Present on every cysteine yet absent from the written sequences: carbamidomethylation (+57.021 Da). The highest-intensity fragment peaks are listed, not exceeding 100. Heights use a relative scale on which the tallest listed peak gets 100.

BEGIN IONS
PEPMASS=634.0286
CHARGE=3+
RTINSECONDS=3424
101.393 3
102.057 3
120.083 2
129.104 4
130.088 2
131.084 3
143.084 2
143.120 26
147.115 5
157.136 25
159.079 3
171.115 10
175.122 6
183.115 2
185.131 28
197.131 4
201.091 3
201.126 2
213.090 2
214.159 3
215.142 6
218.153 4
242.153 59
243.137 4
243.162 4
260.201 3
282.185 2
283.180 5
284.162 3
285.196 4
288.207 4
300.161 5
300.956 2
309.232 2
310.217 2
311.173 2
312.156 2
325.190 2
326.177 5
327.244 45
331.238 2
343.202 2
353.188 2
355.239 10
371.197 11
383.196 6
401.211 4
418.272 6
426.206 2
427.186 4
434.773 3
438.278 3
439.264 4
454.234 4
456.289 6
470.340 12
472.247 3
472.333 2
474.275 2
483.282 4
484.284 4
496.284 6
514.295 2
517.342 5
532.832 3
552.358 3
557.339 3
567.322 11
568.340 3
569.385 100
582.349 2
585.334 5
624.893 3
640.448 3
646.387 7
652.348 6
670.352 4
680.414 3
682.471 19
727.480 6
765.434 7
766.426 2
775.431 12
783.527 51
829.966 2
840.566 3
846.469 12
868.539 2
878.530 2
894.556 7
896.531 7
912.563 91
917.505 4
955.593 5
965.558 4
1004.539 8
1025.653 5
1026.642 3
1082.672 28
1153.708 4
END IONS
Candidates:
1) EIGRVDLLSAAEEVSLAK (prob. 90%)
PTMs: none
Elemental formula: C82H142N22O29
Error: +17.2 ppm
Explained intensity: 14%
Neutral mass: 1899.064 Da
Residues whose order the peaks leave open: E1-I2, R4-L8
What each peak is:
102.057 → a1
129.104 → y1-H2O
130.088 → y1-NH3
147.115 → y1
201.126 → y2-NH3
215.142 → a2
218.153 → y2
243.137 → b2
300.161 → b3
331.238 → y3
418.272 → y4
483.282 → b9-H2O++
517.342 → y5
646.387 → y6
652.348 → b6-H2O
765.434 → b7-H2O
766.426 → b7-NH3
775.431 → y7
846.469 → y8
868.539 → a8
896.531 → b8
917.505 → y9
965.558 → b9-H2O
1004.539 → y10

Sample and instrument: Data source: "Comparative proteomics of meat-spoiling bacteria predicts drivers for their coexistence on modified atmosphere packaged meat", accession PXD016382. Sample details: material: bacterial cells; medium: meat simulation medium; time: exponential growth phase. The digest was prepared with trypsin. Acquisition details: instrument Q Exactive HF-X, fragmentation HCD.